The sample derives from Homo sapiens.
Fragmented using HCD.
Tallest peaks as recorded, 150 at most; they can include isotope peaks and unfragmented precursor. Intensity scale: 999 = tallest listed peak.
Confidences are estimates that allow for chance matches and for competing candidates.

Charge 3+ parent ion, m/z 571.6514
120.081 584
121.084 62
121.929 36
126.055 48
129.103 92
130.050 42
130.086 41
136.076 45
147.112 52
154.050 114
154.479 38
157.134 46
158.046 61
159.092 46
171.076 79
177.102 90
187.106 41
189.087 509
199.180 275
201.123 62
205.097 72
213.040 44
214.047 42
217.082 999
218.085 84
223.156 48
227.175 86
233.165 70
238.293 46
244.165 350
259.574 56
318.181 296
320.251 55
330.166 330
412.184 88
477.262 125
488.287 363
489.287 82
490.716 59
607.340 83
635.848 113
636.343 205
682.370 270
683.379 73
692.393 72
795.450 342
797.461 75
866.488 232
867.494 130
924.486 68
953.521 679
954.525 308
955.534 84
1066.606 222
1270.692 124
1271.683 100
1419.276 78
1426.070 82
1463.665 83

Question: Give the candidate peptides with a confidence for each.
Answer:
- SEIIGFLSAIGHPFPK - very high, 99%

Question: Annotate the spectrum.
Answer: 120.081 immonium F; 121.084 immonium F M+1; 129.103 y_1-H2O; 130.086 y_1-NH3; 147.112 y_1; 177.102 int(GF-CO); 189.087 a_2; 199.180 int(II-CO); 201.123 int(LS); 205.097 int(GF); 217.082 b_2; 218.085 b_2 M+1; 227.175 int(II); 244.165 y_2; 318.181 int(IGF); 330.166 b_3; 477.262 y_9++; 488.287 y_4; 489.287 y_4 M+1; 607.340 y_11++; 635.848 y_12++; 682.370 y_6; 683.379 y_6 M+1; 692.393 y_13++; 795.450 y_7; 866.488 y_8; 867.494 y_8 M+1; 953.521 y_9; 954.525 y_9 M+1; 955.534 y_9 M+2; 1066.606 y_10; 1270.692 y_12

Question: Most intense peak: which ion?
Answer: The signal at m/z 217.082 corresponds to b_2, namely the first 2 residues (SE), charge 1+.